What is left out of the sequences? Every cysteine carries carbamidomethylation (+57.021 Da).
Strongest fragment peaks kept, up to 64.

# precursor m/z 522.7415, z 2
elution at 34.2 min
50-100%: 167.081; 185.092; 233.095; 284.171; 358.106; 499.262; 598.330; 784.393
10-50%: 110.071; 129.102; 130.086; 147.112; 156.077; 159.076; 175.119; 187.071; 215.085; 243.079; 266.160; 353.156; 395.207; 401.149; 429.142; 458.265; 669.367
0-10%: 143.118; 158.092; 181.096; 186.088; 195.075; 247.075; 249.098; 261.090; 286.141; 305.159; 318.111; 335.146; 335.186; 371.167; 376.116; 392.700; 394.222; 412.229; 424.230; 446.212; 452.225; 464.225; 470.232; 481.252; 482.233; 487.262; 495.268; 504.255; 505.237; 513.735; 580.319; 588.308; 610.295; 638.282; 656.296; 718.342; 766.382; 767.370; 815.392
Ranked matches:
#1 EMDAVSQHK - confident
Chemical formula: C42H69N13O16S
Precursor mass error: -2.1 ppm
Species: Mus musculus
Measured neutral mass: 1043.468 Da
Explained peaks:
499.262 y4
358.106 b3-18
784.393 y7
284.171 y2
233.095 a2
598.330 y5
669.367 y6
110.071 imm H
243.079 b2-18
266.160 y2-18
429.142 b4-18
129.102 y1-18
147.112 y1
353.156 int(SQH)
159.076 int(DA-28)
187.071 int(DA)
130.086 y1-17
395.207 y3-17
481.252 y4-18
452.225 int(VSQH)
394.222 y3-18
766.382 y7-18
513.735 prec-18^2
482.233 y4-17
376.116 b3
767.370 y7-17
247.075 int(MD)
261.090 b2
412.229 y3
286.141 int(DAV)
580.319 y5-18
318.111 int(MDA)
335.146 int(SQH-18)
335.186 y6^2
392.700 y7^2

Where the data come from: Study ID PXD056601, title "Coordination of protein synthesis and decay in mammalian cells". In terms of species, the sample is from Mus musculus. Digest: trypsin. Peptides were fragmented with HCD and the spectra were recorded on Orbitrap Exploris 480.